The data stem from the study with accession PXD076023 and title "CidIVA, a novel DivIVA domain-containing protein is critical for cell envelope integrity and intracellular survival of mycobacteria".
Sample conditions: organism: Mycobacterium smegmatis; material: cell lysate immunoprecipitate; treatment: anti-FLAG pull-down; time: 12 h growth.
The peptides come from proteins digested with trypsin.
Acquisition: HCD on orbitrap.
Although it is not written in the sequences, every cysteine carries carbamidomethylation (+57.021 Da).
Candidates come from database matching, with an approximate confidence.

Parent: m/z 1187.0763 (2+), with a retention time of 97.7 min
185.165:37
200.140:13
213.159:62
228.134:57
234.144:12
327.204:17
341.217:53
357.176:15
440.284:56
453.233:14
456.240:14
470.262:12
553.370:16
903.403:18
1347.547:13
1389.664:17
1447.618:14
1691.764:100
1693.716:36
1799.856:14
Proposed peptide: VIINLEPFTGEEGATYEFESK
Confidence: 90%
Chemical formula: C108H161N23O37
Calculated mass: 2372.1424 Da
Mass error: -1.8 ppm
Neutral mass: 2372.138 Da
Residues the ladder does not order: V1-I2, I3-N4, E6-F8, T9-A14, T15-E19, S20-K21
Fragment assignments:
234.144,y(2)
903.403,y(7)
1447.618,y(13)
213.159,b(2)
440.284,b(4)
553.370,b(5)
185.165,a(2)
200.140,int(IN-CO)
228.134,int(IN)
341.217,int(IIN)
357.176,int(NLE)
470.262,int(INLE)